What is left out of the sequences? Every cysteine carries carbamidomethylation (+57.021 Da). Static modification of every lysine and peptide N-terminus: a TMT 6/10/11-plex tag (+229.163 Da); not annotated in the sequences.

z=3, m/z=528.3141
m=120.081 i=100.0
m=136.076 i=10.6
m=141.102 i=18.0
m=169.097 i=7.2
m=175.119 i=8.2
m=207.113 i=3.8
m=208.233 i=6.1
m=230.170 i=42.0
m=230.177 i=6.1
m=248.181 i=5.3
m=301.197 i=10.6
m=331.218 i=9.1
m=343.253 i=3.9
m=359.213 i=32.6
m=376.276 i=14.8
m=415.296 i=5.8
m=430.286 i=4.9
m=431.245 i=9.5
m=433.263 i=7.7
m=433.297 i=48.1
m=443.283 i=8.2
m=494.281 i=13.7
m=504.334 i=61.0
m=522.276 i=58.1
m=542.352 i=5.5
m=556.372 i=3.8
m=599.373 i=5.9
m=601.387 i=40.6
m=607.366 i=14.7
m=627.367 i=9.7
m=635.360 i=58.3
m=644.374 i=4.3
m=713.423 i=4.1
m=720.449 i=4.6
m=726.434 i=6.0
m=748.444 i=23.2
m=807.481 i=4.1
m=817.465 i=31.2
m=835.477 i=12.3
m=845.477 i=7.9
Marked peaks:
y1 376.28
y2 433.30
y3 504.33
y4 601.39
y4^2+ 301.20
b1 359.21
b2 522.28
b3 635.36
b4 748.44
b5 835.48
b5-H2O 817.47
a1 331.22
a2 494.28
a3 607.37
a4 720.45
a5 807.48
int. PA-CO 141.10
int. PA 169.10
imm F 120.08
imm Y 136.08
whole tag 230.17
Possible sequences: {"EYLLSFPAGK": 0.99}
Molecular formula: C70[13C]8H121N13[15N]2O19 | Theoretical neutral mass: 1581.9172 Da | Error: +2.0 ppm | Matched intensity: 84% | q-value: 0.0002 | From protein: Vam6/Vps39-like protein (VPS39, Q96JC1) | Taxon: Homo sapiens | Observed mass: 1581.920 Da | Order not shown by the fragments: none

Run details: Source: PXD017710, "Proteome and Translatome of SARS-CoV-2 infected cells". The sample is from Homo sapiens. Recorded for this sample: run type: fraction series; material: cells; fraction: 6. The peptides come from proteins digested with trypsin. Tandem mass spectra were obtained on Q Exactive HF by means of HCD fragmentation.